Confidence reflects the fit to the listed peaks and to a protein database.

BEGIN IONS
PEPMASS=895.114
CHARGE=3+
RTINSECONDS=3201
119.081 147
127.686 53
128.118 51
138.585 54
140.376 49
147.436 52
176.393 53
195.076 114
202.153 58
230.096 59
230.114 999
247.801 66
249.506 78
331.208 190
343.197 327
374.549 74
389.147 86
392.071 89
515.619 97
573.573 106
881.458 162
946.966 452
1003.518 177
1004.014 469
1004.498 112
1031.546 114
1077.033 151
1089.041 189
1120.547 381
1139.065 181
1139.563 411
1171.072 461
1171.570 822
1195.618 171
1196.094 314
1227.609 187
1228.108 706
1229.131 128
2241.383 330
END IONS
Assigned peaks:
y3 +VGR	331.208
y9	1031.546
y15(2+)	881.458
y16(2+) +M	946.966
y17(2+) +L	1003.518
y18(2+) +M(+15.99)	1077.033
y19(2+) +S	1120.547
y20(2+) +T	1171.072
y21(2+) +L	1227.609
b2 +TQ	230.114
b3 +L	343.197
y20-64(2+)	1139.065
y21-64(2+)	1195.618
y20-64(2+) iso1	1139.563
y20(2+) iso1	1171.570
Top hit: TQLTSM(+15.99)LMMNLESRPVIFEDVGR
Match probability: 0.90
Modified residues: oxidation on M6
Cleavages seen: 9 of 22
Neutral mass: 2682.320 Da
Order not shown by the fragments: T1-Q2, M9-R14, P15-D20, V21-R23

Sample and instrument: Taxon: Homo sapiens. The peptides result from digestion with trypsin. Which fragmentation method? HCD.